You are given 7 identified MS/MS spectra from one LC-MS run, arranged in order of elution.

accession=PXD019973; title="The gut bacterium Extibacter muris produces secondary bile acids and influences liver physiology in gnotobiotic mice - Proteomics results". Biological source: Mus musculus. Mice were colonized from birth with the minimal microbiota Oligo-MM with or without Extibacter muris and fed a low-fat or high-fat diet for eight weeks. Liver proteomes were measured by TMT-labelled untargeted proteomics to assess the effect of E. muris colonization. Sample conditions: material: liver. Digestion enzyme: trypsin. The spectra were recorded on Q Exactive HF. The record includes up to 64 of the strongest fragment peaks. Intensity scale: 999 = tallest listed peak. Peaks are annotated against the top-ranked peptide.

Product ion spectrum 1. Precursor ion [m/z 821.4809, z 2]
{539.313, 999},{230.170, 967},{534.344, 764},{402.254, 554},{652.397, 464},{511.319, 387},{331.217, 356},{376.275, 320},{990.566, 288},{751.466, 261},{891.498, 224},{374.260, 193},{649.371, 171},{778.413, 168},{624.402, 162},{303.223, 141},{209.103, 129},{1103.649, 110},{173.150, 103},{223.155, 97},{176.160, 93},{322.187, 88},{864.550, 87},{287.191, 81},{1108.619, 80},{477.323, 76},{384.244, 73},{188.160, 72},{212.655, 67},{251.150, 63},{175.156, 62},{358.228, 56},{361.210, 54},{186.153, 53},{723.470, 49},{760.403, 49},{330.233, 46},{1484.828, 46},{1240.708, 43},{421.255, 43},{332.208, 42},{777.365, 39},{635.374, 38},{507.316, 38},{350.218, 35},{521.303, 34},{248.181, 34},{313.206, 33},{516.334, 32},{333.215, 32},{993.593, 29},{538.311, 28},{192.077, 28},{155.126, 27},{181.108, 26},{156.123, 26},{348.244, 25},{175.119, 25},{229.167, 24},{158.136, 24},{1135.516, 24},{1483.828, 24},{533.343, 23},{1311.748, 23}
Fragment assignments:
181.108 → int. AH-CO
209.103 → int. AH
223.155 → int. HI-CO
230.170 → tag ion
251.150 → int. HI
303.223 → a1
322.187 → int. AHI
331.217 → b1
350.218 → int. HIV
374.260 → a2
376.275 → y1
384.244 → b2-H2O
402.254 → b2
421.255 → int. AHIV
477.323 → y2
511.319 → a3
516.334 → y3-H2O
521.303 → b3-H2O
534.344 → y3
539.313 → b3
624.402 → a4
649.371 → y4
652.397 → b4
723.470 → a5
751.466 → b5
760.403 → y5-H2O
778.413 → y5
864.550 → b6
891.498 → y6
990.566 → y7
993.593 → b7
1103.649 → y8
1108.619 → b8
1240.708 → y9
1311.748 → y10
Assignment: [TMT6plex]-TAHIVLEDGTK[TMT6plex]
How sure: very strong, 99%
Precursor neutral mass: 1640.947 Da

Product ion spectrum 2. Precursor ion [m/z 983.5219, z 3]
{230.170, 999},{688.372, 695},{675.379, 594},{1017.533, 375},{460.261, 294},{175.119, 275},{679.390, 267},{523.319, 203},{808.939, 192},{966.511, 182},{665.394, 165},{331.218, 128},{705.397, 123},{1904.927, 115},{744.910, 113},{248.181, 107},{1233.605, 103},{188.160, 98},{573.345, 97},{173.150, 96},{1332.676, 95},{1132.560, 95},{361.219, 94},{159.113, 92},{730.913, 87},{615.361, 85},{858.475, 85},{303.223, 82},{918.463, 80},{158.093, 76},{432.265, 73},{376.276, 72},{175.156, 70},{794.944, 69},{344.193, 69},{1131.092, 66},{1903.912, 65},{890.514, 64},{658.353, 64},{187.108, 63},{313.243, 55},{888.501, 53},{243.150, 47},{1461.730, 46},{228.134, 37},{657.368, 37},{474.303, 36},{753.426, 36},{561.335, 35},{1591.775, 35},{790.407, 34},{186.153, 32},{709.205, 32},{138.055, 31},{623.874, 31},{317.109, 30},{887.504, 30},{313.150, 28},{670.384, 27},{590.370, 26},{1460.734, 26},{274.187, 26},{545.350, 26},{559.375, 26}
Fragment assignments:
158.093 → y1-NH3
159.113 → int. SV-CO
175.119 → y1
187.108 → int. SV
228.134 → int. QV
230.170 → tag ion
274.187 → y2
303.223 → a1
313.150 → int. PSQ
317.109 → int. DNS
331.218 → b1
344.193 → y3-NH3
361.219 → y3
432.265 → a2
460.261 → b2
474.303 → y4
523.319 → b5++
545.350 → a3
561.335 → y5
573.345 → b3
615.361 → b7++
657.368 → y6-H2O
658.353 → y6-NH3
670.384 → b8-H2O++
675.379 → y6
679.390 → b8++
688.372 → b4
744.910 → b9++
790.407 → y7
808.939 → b10++
858.475 → b11++
918.463 → y8
966.511 → b13++
1017.533 → y9
1131.092 → y18++
1132.560 → y10
1233.605 → y11
1332.676 → y12
1460.734 → y13
1461.730 → y13 isotope
1591.775 → y14
1903.912 → y17
1904.927 → y17 isotope
Assignment: [TMT6plex]-TEIDK[TMT6plex]PSQMQVTDVQDNSISVR
How sure: very strong, 99%
Precursor neutral mass: 2947.544 Da

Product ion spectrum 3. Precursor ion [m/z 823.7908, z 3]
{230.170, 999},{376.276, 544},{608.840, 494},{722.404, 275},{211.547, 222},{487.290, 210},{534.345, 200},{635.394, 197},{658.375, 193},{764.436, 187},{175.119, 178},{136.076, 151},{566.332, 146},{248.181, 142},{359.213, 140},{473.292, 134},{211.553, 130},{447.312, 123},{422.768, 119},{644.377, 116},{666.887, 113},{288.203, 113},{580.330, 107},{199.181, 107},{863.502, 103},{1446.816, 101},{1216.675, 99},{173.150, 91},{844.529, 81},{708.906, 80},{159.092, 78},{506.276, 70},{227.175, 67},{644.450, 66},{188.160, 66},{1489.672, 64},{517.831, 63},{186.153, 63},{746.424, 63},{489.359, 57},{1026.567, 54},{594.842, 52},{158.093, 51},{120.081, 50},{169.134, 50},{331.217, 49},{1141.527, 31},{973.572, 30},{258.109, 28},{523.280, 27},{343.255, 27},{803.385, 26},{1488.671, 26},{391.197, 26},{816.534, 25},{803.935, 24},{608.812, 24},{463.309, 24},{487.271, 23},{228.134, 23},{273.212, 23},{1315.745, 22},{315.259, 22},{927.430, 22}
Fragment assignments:
136.076 → immonium Y
159.092 → immonium W
228.134 → int. VQ
230.170 → tag ion
376.276 → y1
391.197 → int. VQY
422.768 → b4++
447.312 → y2
487.290 → b5++
534.345 → y3
580.330 → b6++
608.840 → b7++
635.394 → y4
644.450 → b2
658.375 → b8++
722.404 → b9++
746.424 → y5-H2O
764.436 → y5
803.935 → b10++
816.534 → a4
844.529 → b4
863.502 → y6
973.572 → b5
1026.567 → y7
1216.675 → b7
1315.745 → b8
Assignment: [TMT6plex]-GK[TMT6plex]AEEWGVQYVETSAK[TMT6plex]
How sure: very strong, 99%
Precursor neutral mass: 2468.351 Da

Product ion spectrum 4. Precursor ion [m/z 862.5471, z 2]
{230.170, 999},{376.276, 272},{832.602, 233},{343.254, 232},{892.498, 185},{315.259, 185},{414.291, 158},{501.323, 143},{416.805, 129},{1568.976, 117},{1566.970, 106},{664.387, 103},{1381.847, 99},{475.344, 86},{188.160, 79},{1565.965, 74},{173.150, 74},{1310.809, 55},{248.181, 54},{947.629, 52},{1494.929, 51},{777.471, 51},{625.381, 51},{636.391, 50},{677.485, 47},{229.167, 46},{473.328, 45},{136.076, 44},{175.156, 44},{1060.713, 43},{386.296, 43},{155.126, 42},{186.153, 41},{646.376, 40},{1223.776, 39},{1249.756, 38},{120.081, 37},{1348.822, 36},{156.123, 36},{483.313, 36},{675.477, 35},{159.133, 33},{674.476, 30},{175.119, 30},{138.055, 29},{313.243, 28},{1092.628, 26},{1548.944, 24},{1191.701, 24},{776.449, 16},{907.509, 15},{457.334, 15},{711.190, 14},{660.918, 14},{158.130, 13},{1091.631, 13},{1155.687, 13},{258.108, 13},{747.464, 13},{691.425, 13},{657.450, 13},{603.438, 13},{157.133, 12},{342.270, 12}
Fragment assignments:
136.076 → immonium Y
230.170 → tag ion
315.259 → a1
343.254 → b1
376.276 → y1
386.296 → a2
414.291 → b2
457.334 → y2-H2O
473.328 → a3
475.344 → y2
483.313 → b3-H2O
501.323 → b3
625.381 → b7++
636.391 → a4
646.376 → b4-H2O
664.387 → b4
691.425 → y8++
777.471 → b5
832.602 → y3
892.498 → b6
947.629 → y4
1060.713 → y5
1223.776 → y6
1249.756 → b7
1310.809 → y7
1348.822 → b8
1381.847 → y8
Assignment: [TMT6plex]-LASYLDK[TMT6plex]VK[TMT6plex]
How sure: very strong, 99%
Precursor neutral mass: 1723.080 Da

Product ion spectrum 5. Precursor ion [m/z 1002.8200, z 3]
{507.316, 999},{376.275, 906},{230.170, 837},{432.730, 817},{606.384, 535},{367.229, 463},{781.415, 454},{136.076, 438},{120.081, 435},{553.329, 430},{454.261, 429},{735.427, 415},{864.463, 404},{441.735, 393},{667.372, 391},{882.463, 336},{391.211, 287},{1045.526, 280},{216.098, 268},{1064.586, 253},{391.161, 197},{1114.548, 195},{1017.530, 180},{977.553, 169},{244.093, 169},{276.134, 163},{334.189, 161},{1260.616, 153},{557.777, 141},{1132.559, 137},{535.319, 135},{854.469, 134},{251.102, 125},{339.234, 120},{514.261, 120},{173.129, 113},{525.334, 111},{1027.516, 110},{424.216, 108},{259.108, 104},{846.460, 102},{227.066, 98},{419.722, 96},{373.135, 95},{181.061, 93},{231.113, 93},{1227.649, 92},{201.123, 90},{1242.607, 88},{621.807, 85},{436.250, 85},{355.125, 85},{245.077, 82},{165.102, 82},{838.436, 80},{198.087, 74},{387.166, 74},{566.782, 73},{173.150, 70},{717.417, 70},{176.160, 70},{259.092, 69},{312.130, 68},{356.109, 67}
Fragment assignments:
120.081 → immonium F
136.076 → immonium Y
173.129 → int. SL-CO
198.087 → int. NT-H2O
201.123 → int. SL
216.098 → int. NT
227.066 → int. DE-H2O
230.170 → tag ion
244.093 → int. QD
245.077 → int. DE
251.102 → int. YS
259.092 → int. EE
276.134 → int. QF
334.189 → b4++
339.234 → a1
355.125 → int. QDE-H2O
367.229 → b1
373.135 → int. QDE
376.275 → y1
391.161 → int. FQD
391.211 → b5++
432.730 → b6-H2O++
436.250 → b2-H2O
441.735 → b6++
454.261 → b2
507.316 → y2
514.261 → b7-H2O++
525.334 → a3
535.319 → b3-H2O
553.329 → b3
557.777 → b8-H2O++
566.782 → b8++
606.384 → y3
621.807 → b9-H2O++
667.372 → b4
717.417 → y4-H2O
735.427 → y4
781.415 → b5
846.460 → y5-H2O
854.469 → a6
864.463 → y5
882.463 → b6
977.553 → y6
1017.530 → a7
1027.516 → b7-H2O
1045.526 → b7
1064.586 → y7
1114.548 → b8-H2O
1132.559 → b8
1227.649 → y8
1242.607 → b9-H2O
1260.616 → b9
Assignment: [TMT6plex]-HSVNNTYSQFQDEYSLEEVMK[TMT6plex]
How sure: very strong, 99%
Precursor neutral mass: 3005.438 Da

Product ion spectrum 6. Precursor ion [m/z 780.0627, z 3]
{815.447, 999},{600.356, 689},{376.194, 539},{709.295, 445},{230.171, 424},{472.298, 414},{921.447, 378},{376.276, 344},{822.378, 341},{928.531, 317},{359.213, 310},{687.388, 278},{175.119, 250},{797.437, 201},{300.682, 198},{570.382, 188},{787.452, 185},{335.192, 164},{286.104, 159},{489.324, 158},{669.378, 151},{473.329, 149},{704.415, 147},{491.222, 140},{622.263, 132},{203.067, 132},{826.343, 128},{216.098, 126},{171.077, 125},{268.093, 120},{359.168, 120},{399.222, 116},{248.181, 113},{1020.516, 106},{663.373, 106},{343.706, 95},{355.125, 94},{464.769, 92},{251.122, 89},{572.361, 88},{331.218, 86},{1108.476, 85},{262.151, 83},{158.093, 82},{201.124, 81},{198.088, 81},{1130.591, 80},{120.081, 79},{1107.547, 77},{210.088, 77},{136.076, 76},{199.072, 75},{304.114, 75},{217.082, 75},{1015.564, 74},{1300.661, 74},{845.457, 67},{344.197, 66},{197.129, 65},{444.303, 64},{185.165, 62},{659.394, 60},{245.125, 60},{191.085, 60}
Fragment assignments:
158.093 → y1-NH3
175.119 → y1
198.088 → int. QS-H2O
199.072 → int. DT-H2O
201.124 → int. IS
203.067 → int. SD
216.098 → int. QS
217.082 → int. DT
230.171 → tag ion
245.125 → y2-NH3
262.151 → y2
286.104 → int. SDT-H2O
304.114 → int. SDT
331.218 → a1
359.168 → y3-NH3
359.213 → b1
376.194 → y3
444.303 → a2
472.298 → b2
491.222 → y4
572.361 → a3
600.356 → b3
622.263 → y5
659.394 → a4
669.378 → b4-H2O
687.388 → b4
709.295 → y6
787.452 → a5
797.437 → b5-H2O
815.447 → b5
822.378 → y7
921.447 → y8
928.531 → b6
1015.564 → b7
1020.516 → y9
1107.547 → y10
1130.591 → b8
1300.661 → b10-H2O
Assignment: [TMT6plex]-ELQSQISDTSVVLSMDNSR
How sure: very strong, 99%
Precursor neutral mass: 2337.166 Da

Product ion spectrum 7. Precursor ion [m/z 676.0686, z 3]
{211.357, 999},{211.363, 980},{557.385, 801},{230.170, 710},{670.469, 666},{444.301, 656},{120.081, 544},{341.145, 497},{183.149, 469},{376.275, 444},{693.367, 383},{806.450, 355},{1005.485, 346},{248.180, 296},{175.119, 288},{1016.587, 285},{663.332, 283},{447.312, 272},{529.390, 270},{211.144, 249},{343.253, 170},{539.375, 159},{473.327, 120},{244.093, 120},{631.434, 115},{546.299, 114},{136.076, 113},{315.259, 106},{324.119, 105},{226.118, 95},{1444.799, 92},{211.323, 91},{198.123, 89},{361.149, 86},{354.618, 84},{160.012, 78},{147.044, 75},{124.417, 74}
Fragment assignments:
120.081 → immonium F
175.119 → y1
183.149 → int. IP-CO
198.123 → int. PQ-CO
211.144 → int. IP
226.118 → int. PQ
230.170 → tag ion
244.093 → int. QD
315.259 → a1
341.145 → int. PQD
343.253 → b1
444.301 → b2
529.390 → a3
539.375 → b3-H2O
546.299 → y5
557.385 → b3
670.469 → b4
693.367 → y6
806.450 → y7
1016.587 → y9
Assignment: [TMT6plex]-LTIIPQDPILFSGNLR
How sure: very strong, 99%
Precursor neutral mass: 2025.184 Da